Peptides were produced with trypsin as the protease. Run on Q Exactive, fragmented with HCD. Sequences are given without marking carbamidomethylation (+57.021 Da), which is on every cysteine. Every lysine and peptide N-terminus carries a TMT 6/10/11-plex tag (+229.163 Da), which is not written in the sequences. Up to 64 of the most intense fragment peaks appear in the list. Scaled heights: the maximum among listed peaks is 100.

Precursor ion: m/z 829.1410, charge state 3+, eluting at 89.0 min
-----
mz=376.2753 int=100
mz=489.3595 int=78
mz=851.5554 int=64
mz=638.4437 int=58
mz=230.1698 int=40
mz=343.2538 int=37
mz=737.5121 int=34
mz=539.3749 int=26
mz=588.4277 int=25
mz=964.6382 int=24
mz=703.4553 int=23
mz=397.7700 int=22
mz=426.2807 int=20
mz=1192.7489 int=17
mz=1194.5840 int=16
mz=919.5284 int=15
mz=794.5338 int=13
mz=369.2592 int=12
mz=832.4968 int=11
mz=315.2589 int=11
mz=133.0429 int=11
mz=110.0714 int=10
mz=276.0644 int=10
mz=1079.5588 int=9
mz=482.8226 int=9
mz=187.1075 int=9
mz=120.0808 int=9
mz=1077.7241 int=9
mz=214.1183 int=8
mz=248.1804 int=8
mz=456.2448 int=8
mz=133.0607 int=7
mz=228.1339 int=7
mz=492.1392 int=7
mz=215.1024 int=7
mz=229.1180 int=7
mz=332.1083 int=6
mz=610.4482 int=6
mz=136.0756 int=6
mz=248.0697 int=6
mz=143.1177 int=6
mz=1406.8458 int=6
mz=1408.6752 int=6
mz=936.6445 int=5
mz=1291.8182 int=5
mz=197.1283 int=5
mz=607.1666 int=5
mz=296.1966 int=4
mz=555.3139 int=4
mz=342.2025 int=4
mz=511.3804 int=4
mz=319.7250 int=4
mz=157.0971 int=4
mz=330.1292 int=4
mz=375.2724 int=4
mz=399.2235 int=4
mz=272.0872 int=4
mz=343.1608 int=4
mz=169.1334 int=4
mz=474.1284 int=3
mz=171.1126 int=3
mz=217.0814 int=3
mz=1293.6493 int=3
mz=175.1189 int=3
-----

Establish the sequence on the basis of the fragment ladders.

The neutral mass calculated from the precursor m/z 829.1410 and charge 3+ is 2484.401 Da.

y ladder, read from the C-terminal end, beginning with water plus a proton (19.018):
y1 376.2753: +357.2575 = K(+229.16)
y2 489.3595: +113.0842 = L/I
y3 588.4277: +99.0682 = V
y4 703.4553: +115.0276 = D
y5 832.4968: +129.0415 = E
y6 919.5284: +87.0316 = S
y7 1079.5588: +160.0304 = C(+57.02)
y8 1194.5840: +115.0252 = D
y9 1293.6493: +99.0653 = V
y10 1408.6752: +115.0259 = D
Subtract the last y ion from the whole peptide (MH+): 1076.73 = a gap, not read here

b series, reading in from the N-terminus, initial value a proton (1.007):
b1 343.2538: +342.2465 = L/I with the terminal +229.16
b3 539.3749: +196.1211 = a gap that fits P + V (order open)
b4 638.4437: +99.0688 = V
b5 737.5121: +99.0684 = V
b6 794.5338: +57.0217 = G
b7 851.5554: +57.0216 = G
b8 964.6382: +113.0828 = L/I
b9 1077.7241: +113.0859 = L/I
b10 1192.7489: +115.0248 = D
b11 1291.8182: +99.0693 = V
b12 1406.8458: +115.0276 = D

Putting the steps together: L<gap 196.1211>VVGGLLDVDCSEDVLK. This is not a full sequence. L = Leu or Ile.

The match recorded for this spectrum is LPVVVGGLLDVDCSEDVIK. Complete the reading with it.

196.1211 Da is PV, whose residues add up to 196.121.
Peptide mass: 2484.392 Da (calculated).

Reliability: confident, 99%
Labelled peaks: immonium C(cam) (133.04), int GL-CO (143.12), int VG (157.10), int PV-CO (169.13), int GL (171.11), int DV-CO (187.11), int PV (197.13), int VGG (214.12), int DV (215.10), int SE (217.08), int GGL (228.13), int LD (229.12), intact tag (230.17), int CS (248.07), int DC (276.06), int PVV (296.20), a1 (315.26), int DVD (330.13), int SED (332.11), int LLD (342.20), b1 (343.25), y1 (376.28), int GLLD (399.22), y2 (489.36), int DCSE (492.14), a3 (511.38), b3 (539.37), y3 (588.43), a4 (610.45), b4 (638.44), y4 (703.46), b5 (737.51), b6 (794.53), y5 (832.50), b7 (851.56), y6 (919.53), a8 (936.64), b8 (964.64), b9 (1077.72), y7 (1079.56), b10 (1192.75), y8 (1194.58), b11 (1291.82), y9 (1293.65), b12 (1406.85), y10 (1408.68)